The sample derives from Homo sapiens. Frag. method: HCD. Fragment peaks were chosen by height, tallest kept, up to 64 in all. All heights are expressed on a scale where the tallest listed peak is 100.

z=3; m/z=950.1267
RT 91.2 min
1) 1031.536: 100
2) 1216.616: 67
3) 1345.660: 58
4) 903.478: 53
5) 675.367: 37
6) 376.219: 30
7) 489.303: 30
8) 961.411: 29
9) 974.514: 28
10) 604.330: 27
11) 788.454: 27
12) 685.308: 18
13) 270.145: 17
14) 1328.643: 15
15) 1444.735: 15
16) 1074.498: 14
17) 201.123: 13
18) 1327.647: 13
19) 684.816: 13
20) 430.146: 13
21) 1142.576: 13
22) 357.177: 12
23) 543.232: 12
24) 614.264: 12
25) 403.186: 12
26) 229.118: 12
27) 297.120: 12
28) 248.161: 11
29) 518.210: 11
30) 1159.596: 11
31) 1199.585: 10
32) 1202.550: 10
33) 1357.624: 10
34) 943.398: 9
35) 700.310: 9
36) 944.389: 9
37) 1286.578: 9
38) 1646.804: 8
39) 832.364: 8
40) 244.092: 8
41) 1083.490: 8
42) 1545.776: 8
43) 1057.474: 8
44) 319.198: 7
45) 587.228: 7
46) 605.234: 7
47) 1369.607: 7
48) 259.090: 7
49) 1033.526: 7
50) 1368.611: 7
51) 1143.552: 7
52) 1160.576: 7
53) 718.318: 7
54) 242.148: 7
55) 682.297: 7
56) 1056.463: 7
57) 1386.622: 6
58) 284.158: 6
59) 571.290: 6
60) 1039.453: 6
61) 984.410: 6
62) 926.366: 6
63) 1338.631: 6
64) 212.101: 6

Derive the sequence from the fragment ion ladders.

Precursor at m/z 950.1267 and 3+, hence neutral mass 2847.358 Da.

From the C-terminus, the y series, with water plus one proton (19.018) as its origin:
y2 248.161: +229.143 = perhaps K + T (order unknown)
y3 319.198: +71.037 = A
y4 376.219: +57.021 = G
y5 489.303: +113.084 = L/I
y6 604.330: +115.027 = D
y7 675.367: +71.037 = A
y8 788.454: +113.087 = L/I
y9 903.478: +115.024 = D
y10 974.514: +71.036 = A
y11 1031.536: +57.022 = G
y12 1159.596: +128.060 = Q
y13 1216.616: +57.020 = G
y14 1345.660: +129.044 = E
y15 1444.735: +99.075 = V
y16 1545.776: +101.041 = T
From the last y ion up to MH+: 1302.59 = unidentified residues

b series, N-terminal end first, starting from the mass of a proton (1.007):
b 403.186: +402.179 = unidentified residues
b 518.210: +115.024 = D
b 832.364: +314.154 = perhaps Q + W (order unknown)
b 961.411: +129.047 = E
b 1074.498: +113.087 = L/I
b 1202.550: +128.052 = Q

From b 1202.550, y 1545.776 and the neutral mass: 101.05 = T

That gives [402.179 Da]D[314.154 Da]ELQTTVEGQGADLADLGA[229.143 Da]; these steps do not settle the rest. Each L may be isoleucine.

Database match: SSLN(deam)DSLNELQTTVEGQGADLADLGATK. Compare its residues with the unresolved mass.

Gap 402.179 -> SSLN(deam) (402.175)
Gap 314.154 -> SLN (314.159)
Gap 229.143 -> TK (229.143)
Total: 2847.362 Da calculated, 2847.358 Da from the precursor.

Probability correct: 99%
Peak identities: 201.123 -> internal-SL | 229.118 -> internal-LN(deam) | 242.148 -> internal-LQ | 244.092 -> internal-NE | 248.161 -> y2 | 270.145 -> b3-H2O | 319.198 -> y3 | 357.177 -> internal-LNE | 376.219 -> y4 | 403.186 -> b4 | 489.303 -> y5 | 518.210 -> b5 | 571.290 -> y12-H2O^2+ | 587.228 -> b6-H2O | 604.330 -> y6 | 675.367 -> y7 | 700.310 -> b7-H2O | 788.454 -> y8 | 832.364 -> b8 | 903.478 -> y9 | 943.398 -> b9-H2O | 944.389 -> b9-NH3 | 961.411 -> b9 | 974.514 -> y10 | 1031.536 -> y11 | 1057.474 -> b10-NH3 | 1074.498 -> b10 | 1142.576 -> y12-NH3 | 1159.596 -> y12 | 1199.585 -> y13-NH3 | 1202.550 -> b11 | 1216.616 -> y13 | 1286.578 -> b12-NH3 | 1327.647 -> y14-H2O | 1328.643 -> y14-NH3 | 1345.660 -> y14 | 1444.735 -> y15 | 1545.776 -> y16